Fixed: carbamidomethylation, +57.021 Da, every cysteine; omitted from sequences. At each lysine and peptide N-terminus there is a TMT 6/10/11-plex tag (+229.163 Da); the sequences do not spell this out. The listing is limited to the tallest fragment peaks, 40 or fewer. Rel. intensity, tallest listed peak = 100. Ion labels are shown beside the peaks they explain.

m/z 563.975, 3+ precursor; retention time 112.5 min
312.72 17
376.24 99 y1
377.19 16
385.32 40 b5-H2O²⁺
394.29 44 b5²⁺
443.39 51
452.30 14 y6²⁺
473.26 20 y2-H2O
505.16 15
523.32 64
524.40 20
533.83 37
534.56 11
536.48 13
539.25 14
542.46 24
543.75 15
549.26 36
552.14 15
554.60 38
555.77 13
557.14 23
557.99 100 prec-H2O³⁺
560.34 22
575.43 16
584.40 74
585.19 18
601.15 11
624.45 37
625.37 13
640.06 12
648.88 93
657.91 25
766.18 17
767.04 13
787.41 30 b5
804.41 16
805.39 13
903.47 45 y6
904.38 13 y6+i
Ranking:
1. FPSPEDIPSDK [probable]
Mods: only the fixed ones | Formula: C71[13C]8H122N14[15N]2O24 | Calculated monoisotopic mass: 1688.9027 Da | Cleavages seen: 2 of 10 | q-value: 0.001 | Species: Homo sapiens | Precursor neutral mass: 1688.903 Da | Order not shown by the fragments: F1-E5, D6-D10

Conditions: In terms of species, the sample is from Homo sapiens. Digestion: trypsin. Instrument and fragmentation method: Orbitrap Fusion, CID. Low-resolution MS/MS; allow 0.5 m/z on fragment masses.